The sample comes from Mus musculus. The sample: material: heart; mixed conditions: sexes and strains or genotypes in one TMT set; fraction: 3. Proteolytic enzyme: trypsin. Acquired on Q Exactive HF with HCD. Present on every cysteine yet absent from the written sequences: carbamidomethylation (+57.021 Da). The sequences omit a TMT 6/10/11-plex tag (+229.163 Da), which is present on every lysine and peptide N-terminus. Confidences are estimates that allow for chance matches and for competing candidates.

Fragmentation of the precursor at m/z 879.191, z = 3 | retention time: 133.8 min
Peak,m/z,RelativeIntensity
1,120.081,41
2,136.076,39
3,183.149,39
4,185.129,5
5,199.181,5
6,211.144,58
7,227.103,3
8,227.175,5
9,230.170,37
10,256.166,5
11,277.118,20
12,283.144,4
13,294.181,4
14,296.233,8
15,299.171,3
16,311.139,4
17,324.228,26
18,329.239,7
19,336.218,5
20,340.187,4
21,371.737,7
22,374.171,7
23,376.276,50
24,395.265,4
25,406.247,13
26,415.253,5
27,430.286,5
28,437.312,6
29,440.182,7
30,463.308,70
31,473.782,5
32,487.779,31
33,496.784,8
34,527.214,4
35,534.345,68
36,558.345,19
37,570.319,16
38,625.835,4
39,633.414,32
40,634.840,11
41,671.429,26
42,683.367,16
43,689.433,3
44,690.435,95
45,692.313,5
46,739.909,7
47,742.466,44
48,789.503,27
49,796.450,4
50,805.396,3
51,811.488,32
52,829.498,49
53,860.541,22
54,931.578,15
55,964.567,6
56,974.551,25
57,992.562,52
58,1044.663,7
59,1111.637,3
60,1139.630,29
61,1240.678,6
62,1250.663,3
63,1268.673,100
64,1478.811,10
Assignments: {"y1 +K": 376.28, "y2 +S": 463.31, "y3 +A": 534.35, "y4 +V": 633.41, "y5 +G": 690.44, "y6 +V": 789.50, "y7 +A": 860.54, "y8 +A": 931.58, "y9 +L": 1044.66, "b1 +V": 329.24, "b2 +T": 430.29, "b3 +Q": 558.35, "b4 +L": 671.43, "b5 +A": 742.47, "b6 +S": 829.50, "b7 +Y": 992.56, "b8 +F": 1139.63, "b9 +E": 1268.67, "b11 +PL": 1478.81, "b6-H2O": 811.49, "b7-H2O": 974.55, "b9-H2O": 1250.66, "a7": 964.57, "a8": 1111.64, "a9": 1240.68, "int(PL-CO)": 183.15, "int(LA)": 185.13, "int(LI-CO)": 199.18, "int(PL)": 211.14, "int(EP)": 227.10, "int(LI)": 227.18, "int(LAA)": 256.17, "int(FE)": 277.12, "int(YF-CO)": 283.14, "int(AAVG)": 299.17, "int(YF)": 311.14, "int(PLI)": 324.23, "int(EPL)": 340.19, "int(FEP)": 374.17, "int(PLIL)": 437.31, "int(YFE)": 440.18, "int(SYFE)": 527.21, "imm F": 120.08, "imm Y": 136.08, "cleaved tag": 230.17}
First choice: VTQLASYFEPLILAAVGVASK
Confidence in the match: 0.99
Competing matches: none found
Modified residues: only the fixed ones
Molecular formula: C118[13C]8H205N25[15N]2O33
Monoisotopic mass: 2634.5402 Da
From protein: Talin-2 (Tln2, Q71LX4)
Protein positions: 1734-1754
Taxon: Mus musculus
Measured neutral mass: 2634.551 Da